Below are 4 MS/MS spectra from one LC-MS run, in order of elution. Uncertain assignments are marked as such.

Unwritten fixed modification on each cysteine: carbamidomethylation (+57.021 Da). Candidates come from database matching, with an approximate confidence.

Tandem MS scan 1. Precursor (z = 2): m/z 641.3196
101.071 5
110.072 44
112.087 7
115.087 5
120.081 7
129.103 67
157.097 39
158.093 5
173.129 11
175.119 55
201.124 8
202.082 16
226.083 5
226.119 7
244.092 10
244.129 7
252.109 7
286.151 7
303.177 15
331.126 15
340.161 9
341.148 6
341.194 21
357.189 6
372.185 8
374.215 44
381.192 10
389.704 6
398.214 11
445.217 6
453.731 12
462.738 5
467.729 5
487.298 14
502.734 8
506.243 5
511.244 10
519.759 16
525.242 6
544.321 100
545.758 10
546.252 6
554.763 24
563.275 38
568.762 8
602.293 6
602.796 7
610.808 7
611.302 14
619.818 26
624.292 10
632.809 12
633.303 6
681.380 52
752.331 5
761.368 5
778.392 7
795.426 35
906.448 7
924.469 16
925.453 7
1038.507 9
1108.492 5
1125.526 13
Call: [Carbamyl]-LSNENHGIAQR
Confidence: firm
Ions assigned:
101.071 5 imm Q
110.072 44 imm H
112.087 7 imm R-NH3
115.087 5 unassigned
120.081 7 unassigned
129.103 67 a1
157.097 39 b1
158.093 5 y1-NH3
173.129 11 unassigned
175.119 55 y1
201.124 8 unassigned
202.082 16 internal SN
226.083 5 internal NE-H2O
226.119 7 b2-H2O
244.092 10 internal NE
244.129 7 b2
252.109 7 internal NH
286.151 7 y2-NH3
303.177 15 y2
331.126 15 internal SNE
340.161 9 b3-H2O
341.148 6 b3-NH3
341.194 21 y6²⁺
357.189 6 y3-NH3
372.185 8 unassigned
374.215 44 y3
381.192 10 unassigned
389.704 6 y7-NH3²⁺
398.214 11 y7²⁺
445.217 6 unassigned
453.731 12 y8-H2O²⁺
462.738 5 y8²⁺
467.729 5 unassigned
487.298 14 y4
502.734 8 unassigned
506.243 5 unassigned
511.244 10 y9-NH3²⁺
519.759 16 y9²⁺
525.242 6 unassigned
544.321 100 y5
545.758 10 unassigned
546.252 6 unassigned
554.763 24 y10-NH3²⁺
563.275 38 y10²⁺
568.762 8 unassigned
602.293 6 unassigned
602.796 7 unassigned
610.808 7 unassigned
611.302 14 unassigned
619.818 26 unassigned
624.292 10 unassigned
632.809 12 parent-NH3²⁺
633.303 6 unassigned
681.380 52 y6
752.331 5 unassigned
761.368 5 unassigned
778.392 7 y7-NH3
795.426 35 y7
906.448 7 y8-H2O
924.469 16 y8
925.453 7 unassigned
1038.507 9 y9
1108.492 5 unassigned
1125.526 13 unassigned

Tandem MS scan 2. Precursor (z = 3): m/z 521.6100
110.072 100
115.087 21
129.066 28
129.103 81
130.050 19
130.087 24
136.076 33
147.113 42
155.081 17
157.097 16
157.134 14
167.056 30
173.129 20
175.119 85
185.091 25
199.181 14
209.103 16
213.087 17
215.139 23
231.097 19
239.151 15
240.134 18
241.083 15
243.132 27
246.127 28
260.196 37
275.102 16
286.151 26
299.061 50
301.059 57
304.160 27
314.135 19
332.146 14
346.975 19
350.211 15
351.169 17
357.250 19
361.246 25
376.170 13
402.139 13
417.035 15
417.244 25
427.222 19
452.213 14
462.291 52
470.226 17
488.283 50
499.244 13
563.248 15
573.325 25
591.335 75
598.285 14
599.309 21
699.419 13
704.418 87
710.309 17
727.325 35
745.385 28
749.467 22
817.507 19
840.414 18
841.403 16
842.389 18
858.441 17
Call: QKTEEELLETTLK with an M+1 precursor
Confidence: fair
Could also be: Q[Deamidated]KTEEELLETTLK (speculative)
Ions assigned (top candidate):
110.072 100 unassigned
115.087 21 unassigned
129.066 28 unassigned
129.103 81 y1-H2O
130.050 19 unassigned
130.087 24 y1-NH3
136.076 33 unassigned
147.113 42 y1
155.081 17 unassigned
157.097 16 unassigned
157.134 14 unassigned
167.056 30 unassigned
173.129 20 unassigned
175.119 85 unassigned
185.091 25 unassigned
199.181 14 unassigned
209.103 16 unassigned
213.087 17 unassigned
215.139 23 unassigned
231.097 19 unassigned
239.151 15 b2-H2O
240.134 18 b2-NH3
241.083 15 unassigned
243.132 27 unassigned
246.127 28 unassigned
260.196 37 y2
275.102 16 unassigned
286.151 26 unassigned
299.061 50 unassigned
301.059 57 unassigned
304.160 27 unassigned
314.135 19 internal ETT-H2O
332.146 14 internal ETT
346.975 19 unassigned
350.211 15 unassigned
351.169 17 unassigned
357.250 19 unassigned
361.246 25 y3
376.170 13 unassigned
402.139 13 unassigned
417.035 15 unassigned
417.244 25 unassigned
427.222 19 unassigned
452.213 14 unassigned
462.291 52 y4
470.226 17 b4-NH3
488.283 50 unassigned
499.244 13 unassigned
563.248 15 unassigned
573.325 25 y5-H2O
591.335 75 y5
598.285 14 b5-H2O
599.309 21 unassigned
699.419 13 unassigned
704.418 87 y6
710.309 17 unassigned
727.325 35 b6-H2O
745.385 28 unassigned
749.467 22 unassigned
817.507 19 y7
840.414 18 b7-H2O
841.403 16 b7-NH3
842.389 18 unassigned
858.441 17 unassigned

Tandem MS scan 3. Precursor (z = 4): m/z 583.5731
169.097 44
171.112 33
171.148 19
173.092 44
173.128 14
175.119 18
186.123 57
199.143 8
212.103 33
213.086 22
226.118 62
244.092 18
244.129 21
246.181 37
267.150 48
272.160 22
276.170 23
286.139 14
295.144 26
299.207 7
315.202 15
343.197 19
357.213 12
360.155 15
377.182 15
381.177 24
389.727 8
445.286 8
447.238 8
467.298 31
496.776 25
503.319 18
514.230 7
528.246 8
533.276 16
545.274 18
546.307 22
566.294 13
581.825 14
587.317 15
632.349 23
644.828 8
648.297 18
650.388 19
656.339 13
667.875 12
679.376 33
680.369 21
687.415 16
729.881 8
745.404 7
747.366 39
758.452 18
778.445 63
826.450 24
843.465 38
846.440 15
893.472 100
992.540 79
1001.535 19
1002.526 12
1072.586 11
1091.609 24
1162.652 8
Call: IGKPAPDFK[Carbamyl]ATAVVDGAFKEVK
Confidence: firm
Ions assigned:
169.097 44 internal PA
171.112 33 b2
171.148 19 internal VV-CO
173.092 44 internal AT
173.128 14 unassigned
175.119 18 unassigned
186.123 57 internal GK
199.143 8 internal VV
212.103 33 unassigned
213.086 22 internal PD
226.118 62 internal ATA-H2O
244.092 18 internal DGA
244.129 21 internal ATA
246.181 37 y2
267.150 48 unassigned
272.160 22 internal TAV
276.170 23 internal FK
286.139 14 unassigned
295.144 26 unassigned
299.207 7 b3
315.202 15 unassigned
343.197 19 internal ATAV
357.213 12 y3-H2O
360.155 15 internal PDF
377.182 15 unassigned
381.177 24 internal PAPD
389.727 8 y7²⁺
445.286 8 unassigned
447.238 8 y8²⁺
467.298 31 b5
496.776 25 y9²⁺
503.319 18 y4
514.230 7 unassigned
528.246 8 internal PAPDF
533.276 16 unassigned
545.274 18 unassigned
546.307 22 y10²⁺
566.294 13 unassigned
581.825 14 y11²⁺
587.317 15 unassigned
632.349 23 y12²⁺
644.828 8 unassigned
648.297 18 unassigned
650.388 19 y5
656.339 13 unassigned
667.875 12 y13²⁺
679.376 33 b7
680.369 21 unassigned
687.415 16 unassigned
729.881 8 unassigned
745.404 7 unassigned
747.366 39 unassigned
758.452 18 unassigned
778.445 63 y7
826.450 24 b8
843.465 38 unassigned
846.440 15 unassigned
893.472 100 y8
992.540 79 y9
1001.535 19 unassigned
1002.526 12 unassigned
1072.586 11 unassigned
1091.609 24 y10
1162.652 8 y11

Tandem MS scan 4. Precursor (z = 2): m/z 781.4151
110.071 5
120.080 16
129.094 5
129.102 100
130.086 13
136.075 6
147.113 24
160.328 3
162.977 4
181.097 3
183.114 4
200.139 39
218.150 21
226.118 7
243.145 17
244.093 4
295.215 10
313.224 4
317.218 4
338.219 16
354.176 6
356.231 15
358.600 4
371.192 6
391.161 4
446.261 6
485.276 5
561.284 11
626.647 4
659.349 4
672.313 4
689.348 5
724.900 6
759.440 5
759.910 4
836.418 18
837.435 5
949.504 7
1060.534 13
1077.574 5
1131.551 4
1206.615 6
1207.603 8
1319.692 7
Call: [Carbamyl]-AKLEQLFQDEVAK
Confidence: firm
Ions assigned:
110.071 5 unassigned
120.080 16 imm F
129.094 5 unassigned
129.102 100 y1-H2O
130.086 13 y1-NH3
136.075 6 unassigned
147.113 24 y1
160.328 3 unassigned
162.977 4 unassigned
181.097 3 unassigned
183.114 4 unassigned
200.139 39 y2-H2O
218.150 21 y2
226.118 7 b2-NH3
243.145 17 b2
244.093 4 internal QD
295.215 10 unassigned
313.224 4 unassigned
317.218 4 y3
338.219 16 b3-H2O
354.176 6 unassigned
356.231 15 b3
358.600 4 unassigned
371.192 6 internal LEQ
391.161 4 internal FQD
446.261 6 y4
485.276 5 b4
561.284 11 y5
626.647 4 unassigned
659.349 4 unassigned
672.313 4 y6-NH3
689.348 5 y6
724.900 6 unassigned
759.440 5 unassigned
759.910 4 unassigned
836.418 18 y7
837.435 5 unassigned
949.504 7 y8
1060.534 13 y9-NH3
1077.574 5 y9
1131.551 4 unassigned
1206.615 6 y10
1207.603 8 unassigned
1319.692 7 y11

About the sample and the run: The sample under study is from Homo sapiens. Pilot study comparing proteomics quantification strategies (label-free, tandem mass tag labelling and data-independent acquisition) on lung squamous cell carcinomas and adjacent lung tissues. This dataset is the label-free arm: four tumour and four adjacent non-tumour tissue samples, each split into 12 basic reversed-phase fractions and injected in duplicate. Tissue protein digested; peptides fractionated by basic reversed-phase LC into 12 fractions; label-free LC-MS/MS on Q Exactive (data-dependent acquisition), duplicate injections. Sample conditions: material: lung tissue; clinical group: adjacent non-tumor lung; method: label-free LC-MS/MS, Q Exactive, basic reversed-phase fractionation; fraction: bRPLC fraction 02. Proteolysis: trypsin. Note that fragmentation was by HCD.